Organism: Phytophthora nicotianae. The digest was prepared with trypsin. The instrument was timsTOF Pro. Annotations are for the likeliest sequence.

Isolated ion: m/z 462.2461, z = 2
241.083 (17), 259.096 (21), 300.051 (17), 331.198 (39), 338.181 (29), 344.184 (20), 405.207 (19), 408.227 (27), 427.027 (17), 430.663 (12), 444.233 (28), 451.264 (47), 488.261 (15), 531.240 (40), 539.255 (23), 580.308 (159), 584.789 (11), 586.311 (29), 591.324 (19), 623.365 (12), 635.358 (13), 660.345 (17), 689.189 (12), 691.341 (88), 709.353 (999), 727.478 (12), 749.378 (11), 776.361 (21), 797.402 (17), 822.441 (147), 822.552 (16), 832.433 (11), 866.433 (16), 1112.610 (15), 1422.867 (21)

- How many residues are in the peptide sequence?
  7 residues long.

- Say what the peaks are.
  338.181	y2+
451.264	y3+
580.308	y4+
709.353	y5+
822.441	y6+
344.184	b3+
586.311	b5+
749.378	b6+
691.341	y5-H2O+

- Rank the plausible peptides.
  TLEELYR
Conf.: high

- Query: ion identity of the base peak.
  m/z 709.353 is labelled y5+, which refers to the last 5 residues (EELYR), charge 1+.

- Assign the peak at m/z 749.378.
  m/z 749.378 is due to b6+, that is, the first 6 residues (TLEELY), charge 1+.

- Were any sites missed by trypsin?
  It has none.